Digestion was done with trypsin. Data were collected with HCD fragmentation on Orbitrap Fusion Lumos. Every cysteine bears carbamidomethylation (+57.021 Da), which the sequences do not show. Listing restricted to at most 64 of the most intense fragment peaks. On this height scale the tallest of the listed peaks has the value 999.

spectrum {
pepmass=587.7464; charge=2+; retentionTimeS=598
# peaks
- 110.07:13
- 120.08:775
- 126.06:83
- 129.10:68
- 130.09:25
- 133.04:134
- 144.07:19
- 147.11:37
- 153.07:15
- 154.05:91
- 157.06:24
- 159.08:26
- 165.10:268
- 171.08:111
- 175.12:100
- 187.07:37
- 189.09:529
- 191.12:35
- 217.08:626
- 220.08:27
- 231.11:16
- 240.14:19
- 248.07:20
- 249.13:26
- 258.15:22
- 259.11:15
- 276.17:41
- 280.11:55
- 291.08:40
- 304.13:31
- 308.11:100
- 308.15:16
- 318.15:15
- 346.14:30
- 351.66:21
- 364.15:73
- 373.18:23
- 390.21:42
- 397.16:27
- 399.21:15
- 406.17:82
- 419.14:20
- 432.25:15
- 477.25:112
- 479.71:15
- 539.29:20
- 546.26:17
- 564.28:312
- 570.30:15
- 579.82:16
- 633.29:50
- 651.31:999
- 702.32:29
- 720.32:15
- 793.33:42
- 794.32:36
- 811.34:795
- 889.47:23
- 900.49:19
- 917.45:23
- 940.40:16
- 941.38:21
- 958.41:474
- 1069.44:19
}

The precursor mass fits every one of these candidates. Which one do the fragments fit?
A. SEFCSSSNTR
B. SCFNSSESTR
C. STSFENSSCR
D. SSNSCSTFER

Choose A, SEFCSSSNTR. Per candidate, the matched b and y ions number 12 for A, 3 for B, 2 for C and 1 for D.

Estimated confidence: 0.99
Peak assignments:
651.31 y6
811.34 y7
120.08 imm. F
217.08 b2
189.09 a2
958.41 y8
564.28 y5
133.04 imm. C(cam)
477.25 y4
175.12 y1
308.11 internal FC
406.17 y7^2+
364.15 b3
280.11 internal FC-CO
633.29 y6-H2O
390.21 y3
793.33 y7-H2O
276.17 y2
346.14 b3-H2O
220.08 internal CS-CO
397.16 y7-H2O^2+
373.18 y3-NH3
941.38 y8-NH3
248.07 internal CS
1069.44 y9-H2O
546.26 y5-H2O
940.40 y8-H2O
479.71 y8^2+